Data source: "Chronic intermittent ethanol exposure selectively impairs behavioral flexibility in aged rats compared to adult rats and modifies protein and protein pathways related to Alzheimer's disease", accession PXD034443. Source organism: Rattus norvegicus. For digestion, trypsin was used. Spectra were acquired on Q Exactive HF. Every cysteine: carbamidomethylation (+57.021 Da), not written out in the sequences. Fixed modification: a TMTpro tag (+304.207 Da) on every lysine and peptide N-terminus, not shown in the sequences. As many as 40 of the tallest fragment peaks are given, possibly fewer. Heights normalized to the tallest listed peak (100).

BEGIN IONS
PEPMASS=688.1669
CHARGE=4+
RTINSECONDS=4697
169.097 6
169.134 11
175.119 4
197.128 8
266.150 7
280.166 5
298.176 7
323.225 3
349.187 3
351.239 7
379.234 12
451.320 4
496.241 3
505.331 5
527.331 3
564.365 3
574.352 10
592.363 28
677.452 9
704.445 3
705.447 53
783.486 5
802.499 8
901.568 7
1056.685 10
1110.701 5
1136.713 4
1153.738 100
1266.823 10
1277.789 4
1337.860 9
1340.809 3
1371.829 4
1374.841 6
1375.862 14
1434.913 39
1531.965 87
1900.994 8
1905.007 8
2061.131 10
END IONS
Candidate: SLSIPVTSEPPALPPKPLAAR [99%]
Molecular formula: C114[13C]14H215N27[15N]4O34
Theoretical neutral mass: 2748.6399 Da
Share of listed intensity explained: 83%
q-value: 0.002
Neutral mass: 2748.638 Da
Ions assigned:
ion	m/z
y1	175.119
y5	527.331
y7	1056.685
y8	1153.738
y9	1266.823
y10	1337.860
y11	1434.913
y12	1531.965
b2	505.331
b3	592.363
b4	705.447
b5	802.499
b6	901.568
y8-NH3	1136.713
b3-H2O	574.352
a3	564.365
a4	677.452
internal-PA	169.097
internal-PV-CO	169.134
internal-PV	197.128
internal-PPA	266.150
internal-SIP-H2O	280.166
internal-SIP	298.176
internal-PPAL	379.234